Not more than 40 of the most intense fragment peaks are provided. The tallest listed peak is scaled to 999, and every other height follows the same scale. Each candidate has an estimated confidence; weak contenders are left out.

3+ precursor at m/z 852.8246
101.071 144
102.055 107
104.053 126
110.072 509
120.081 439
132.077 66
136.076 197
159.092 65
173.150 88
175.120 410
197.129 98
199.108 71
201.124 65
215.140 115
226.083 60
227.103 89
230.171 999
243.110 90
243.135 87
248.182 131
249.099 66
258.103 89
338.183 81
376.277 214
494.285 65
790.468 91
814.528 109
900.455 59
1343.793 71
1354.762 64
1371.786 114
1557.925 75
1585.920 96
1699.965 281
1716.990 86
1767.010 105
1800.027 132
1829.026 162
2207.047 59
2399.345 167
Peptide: (+229.16)-KFVADGIFK(+229.16)AELNEFLTR
Probability correct: 35%
Ions assigned:
101.071 144 ?
102.055 107 immonium E
104.053 126 ?
110.072 509 ?
120.081 439 immonium F
132.077 66 ?
136.076 197 ?
159.092 65 ?
173.150 88 ?
175.120 410 y1
197.129 98 ?
199.108 71 ?
201.124 65 ?
215.140 115 ?
226.083 60 ?
227.103 89 ?
230.171 999 whole tag
243.110 90 ?
243.135 87 ?
248.182 131 ?
249.099 66 ?
258.103 89 ?
338.183 81 ?
376.277 214 ?
494.285 65 ?
790.468 91 b5
814.528 109 ?
900.455 59 ?
1343.793 71 ?
1354.762 64 ?
1371.786 114 ?
1557.925 75 ?
1585.920 96 ?
1699.965 281 ?
1716.990 86 ?
1767.010 105 y13
1800.027 132 ?
1829.026 162 ?
2207.047 59 ?
2399.345 167 ?

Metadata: Sample species: Homo sapiens. Protein digestion was performed with trypsin. Mass spectrometer used: Q Exactive HF-X. These are deconvoluted peaks, so an ion of higher charge, the precursor included, can appear at its 1+ m/z.